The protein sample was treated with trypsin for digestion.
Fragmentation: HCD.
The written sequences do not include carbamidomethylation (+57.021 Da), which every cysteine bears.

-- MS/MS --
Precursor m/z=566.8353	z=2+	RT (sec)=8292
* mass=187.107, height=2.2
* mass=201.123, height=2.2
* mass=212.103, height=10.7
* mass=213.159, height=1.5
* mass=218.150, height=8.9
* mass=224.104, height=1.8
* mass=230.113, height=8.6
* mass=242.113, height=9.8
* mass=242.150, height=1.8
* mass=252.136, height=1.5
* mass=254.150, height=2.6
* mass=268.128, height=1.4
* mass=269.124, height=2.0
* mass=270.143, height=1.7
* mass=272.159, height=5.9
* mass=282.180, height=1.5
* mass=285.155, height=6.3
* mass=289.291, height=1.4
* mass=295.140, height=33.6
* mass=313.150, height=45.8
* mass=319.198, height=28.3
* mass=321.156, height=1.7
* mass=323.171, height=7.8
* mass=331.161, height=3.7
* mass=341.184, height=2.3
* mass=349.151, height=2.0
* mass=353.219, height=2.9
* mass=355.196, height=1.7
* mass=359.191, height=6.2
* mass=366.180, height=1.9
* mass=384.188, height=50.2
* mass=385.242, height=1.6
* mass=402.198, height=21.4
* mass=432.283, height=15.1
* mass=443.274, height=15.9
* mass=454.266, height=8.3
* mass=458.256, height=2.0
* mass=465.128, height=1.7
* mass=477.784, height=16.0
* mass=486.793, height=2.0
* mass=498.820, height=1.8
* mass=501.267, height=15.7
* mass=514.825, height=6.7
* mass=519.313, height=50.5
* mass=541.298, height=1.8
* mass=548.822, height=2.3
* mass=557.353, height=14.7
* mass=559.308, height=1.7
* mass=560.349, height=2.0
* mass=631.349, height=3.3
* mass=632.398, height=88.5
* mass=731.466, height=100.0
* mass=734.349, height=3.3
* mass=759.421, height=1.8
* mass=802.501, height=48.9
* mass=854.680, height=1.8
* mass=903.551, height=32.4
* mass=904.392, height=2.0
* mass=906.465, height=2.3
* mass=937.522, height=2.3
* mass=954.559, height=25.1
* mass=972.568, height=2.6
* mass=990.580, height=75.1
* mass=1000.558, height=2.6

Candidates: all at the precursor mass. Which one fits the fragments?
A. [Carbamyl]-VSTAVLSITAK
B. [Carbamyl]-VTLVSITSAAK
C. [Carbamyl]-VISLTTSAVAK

Best fit: A
Ion matches (b and y): 13 for A, 2 for B and 2 for C.

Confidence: 0.99
Labelled peaks: 201.12 is y2-NH3 | 212.10 is b2-H2O | 213.16 is internal VL | 218.15 is y2 | 230.11 is b2 | 254.15 is internal TAV-H2O | 272.16 is internal TAV | 313.15 is b3-H2O | 319.20 is y3 | 331.16 is b3 | 359.19 is internal STAV | 384.19 is b4-H2O | 385.24 is internal TAVL | 402.20 is b4 | 432.28 is y4 | 443.27 is y9-H2O++ | 486.79 is y10-H2O++ | 501.27 is b5 | 519.31 is y5 | 632.40 is y6 | 731.47 is y7 | 802.50 is y8 | 903.55 is y9 | 972.57 is y10-H2O | 990.58 is y10